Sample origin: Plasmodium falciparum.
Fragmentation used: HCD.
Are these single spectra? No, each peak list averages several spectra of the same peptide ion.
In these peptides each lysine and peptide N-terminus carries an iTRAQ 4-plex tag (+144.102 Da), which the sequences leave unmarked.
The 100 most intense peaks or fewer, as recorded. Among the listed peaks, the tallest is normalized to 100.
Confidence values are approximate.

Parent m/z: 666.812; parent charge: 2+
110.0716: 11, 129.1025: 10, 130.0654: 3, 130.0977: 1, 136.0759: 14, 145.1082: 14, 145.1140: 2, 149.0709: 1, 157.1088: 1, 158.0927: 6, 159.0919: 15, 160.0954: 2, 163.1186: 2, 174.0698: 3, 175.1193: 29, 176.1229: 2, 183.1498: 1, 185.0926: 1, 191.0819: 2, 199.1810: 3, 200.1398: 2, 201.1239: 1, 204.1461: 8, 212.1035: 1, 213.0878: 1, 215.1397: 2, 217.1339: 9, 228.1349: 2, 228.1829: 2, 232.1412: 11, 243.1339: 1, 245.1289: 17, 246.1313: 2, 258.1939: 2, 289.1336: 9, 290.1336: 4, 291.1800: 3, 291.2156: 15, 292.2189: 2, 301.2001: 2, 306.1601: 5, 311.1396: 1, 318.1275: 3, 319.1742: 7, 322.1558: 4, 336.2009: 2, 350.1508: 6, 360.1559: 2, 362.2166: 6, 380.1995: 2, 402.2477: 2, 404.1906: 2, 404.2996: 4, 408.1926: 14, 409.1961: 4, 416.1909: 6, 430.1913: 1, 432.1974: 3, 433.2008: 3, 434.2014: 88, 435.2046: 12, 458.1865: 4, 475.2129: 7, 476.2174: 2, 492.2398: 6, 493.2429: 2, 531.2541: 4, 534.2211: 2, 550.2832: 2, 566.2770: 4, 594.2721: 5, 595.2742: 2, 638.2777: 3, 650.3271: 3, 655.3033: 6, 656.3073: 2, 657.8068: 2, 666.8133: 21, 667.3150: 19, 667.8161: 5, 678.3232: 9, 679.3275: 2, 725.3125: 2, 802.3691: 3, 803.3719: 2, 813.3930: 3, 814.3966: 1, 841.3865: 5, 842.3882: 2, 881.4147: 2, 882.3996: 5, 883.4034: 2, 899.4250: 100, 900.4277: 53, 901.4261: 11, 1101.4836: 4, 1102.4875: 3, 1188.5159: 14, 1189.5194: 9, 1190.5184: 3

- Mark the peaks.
  175.1193 = y1 +R, 306.1601 = y2 +M, 492.2398 = y3 +W, 655.3033 = y4 +Y, 802.3691 = y5 +F, 899.4250 = y6 +P, 1101.4836 = y8 +SD, 232.1412 = b1 +S, 319.1742 = b2 +S, 434.2014 = b3 +D, 531.2541 = b4 +P, 678.3232 = b5 +F, 841.3865 = b6 +Y, 157.1088 = y1-H2O, 158.0927 = y1-NH3, 289.1336 = y2-NH3, 475.2129 = y3-NH3, 638.2777 = y4-NH3, 882.3996 = y6-NH3, 416.1909 = b3-H2O, 204.1461 = a1, 291.1800 = a2, 650.3271 = a5, 813.3930 = a6, 657.8068 = p-H2O^2+, 666.8133 = p^2+, 185.0926 = internal-DP-CO, 213.0878 = internal-DP, 217.1339 = internal-PF-CO, 245.1289 = internal-PF, 290.1336 = internal-WM-CO, 311.1396 = internal-FY, 318.1275 = internal-WM, 322.1558 = internal-YW-CO, 350.1508 = internal-YW, 360.1559 = internal-DPF, 408.1926 = internal-PFY, 594.2721 = internal-PFYW, 725.3125 = internal-PFYWM, 136.0759 = imm. Y, 159.0919 = imm. W, 145.1082 = cleaved tag, 160.0954 = imm. W 13C, 176.1229 = y1 13C, 246.1313 = internal-PF 13C, 409.1961 = internal-PFY 13C, 435.2046 = b3 13C, 476.2174 = y3-NH3 13C, 493.2429 = y3 13C, 595.2742 = internal-PFYW 13C, 656.3073 = y4 13C, 667.3150 = p^2+ 13C, 667.8161 = p^2+ 13C2, 679.3275 = b5 13C, 803.3719 = y5 13C, 814.3966 = a6 13C, 842.3882 = b6 13C, 883.4034 = y6-NH3 13C, 900.4277 = y6 13C, 901.4261 = y6 13C2, 1102.4875 = y8 13C

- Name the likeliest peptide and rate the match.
  SSDPFYWMR
Probability correct: 0.99

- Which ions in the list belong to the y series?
  y1, y2, y3, y4, y5, y6 and y8.